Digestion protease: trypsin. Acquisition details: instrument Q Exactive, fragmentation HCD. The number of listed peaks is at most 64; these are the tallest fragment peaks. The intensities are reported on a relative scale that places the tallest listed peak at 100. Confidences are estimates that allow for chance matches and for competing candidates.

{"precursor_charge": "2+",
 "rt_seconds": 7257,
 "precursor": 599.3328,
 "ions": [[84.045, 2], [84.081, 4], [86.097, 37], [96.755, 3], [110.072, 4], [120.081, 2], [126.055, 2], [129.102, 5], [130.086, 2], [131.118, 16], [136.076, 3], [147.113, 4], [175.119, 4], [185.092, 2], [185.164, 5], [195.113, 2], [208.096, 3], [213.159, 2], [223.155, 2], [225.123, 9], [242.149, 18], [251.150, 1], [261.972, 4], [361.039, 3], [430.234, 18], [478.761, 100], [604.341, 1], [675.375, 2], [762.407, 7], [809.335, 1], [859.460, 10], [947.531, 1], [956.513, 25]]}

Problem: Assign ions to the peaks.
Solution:
y1 +R	175.119
y6	604.341
y7 +A	675.375
y8 +S	762.407
y9 +P	859.460
y9^2	430.234
y10 +P	956.513
y10^2	478.761
b2 +LQ	242.149
b2-17	225.123
int(PS)	185.092
int(PP)	195.113
immonium Q-17	84.045
immonium L/I	86.097

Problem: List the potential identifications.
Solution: LQPPSASSLAAR (high)

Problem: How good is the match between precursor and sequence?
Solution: The mass error is -0.2 ppm, as the calculated m/z is 599.3329.

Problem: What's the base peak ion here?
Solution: m/z 478.761 is labelled y10^2, which refers to the last 10 residues (PPSASSLAAR), charge 2+.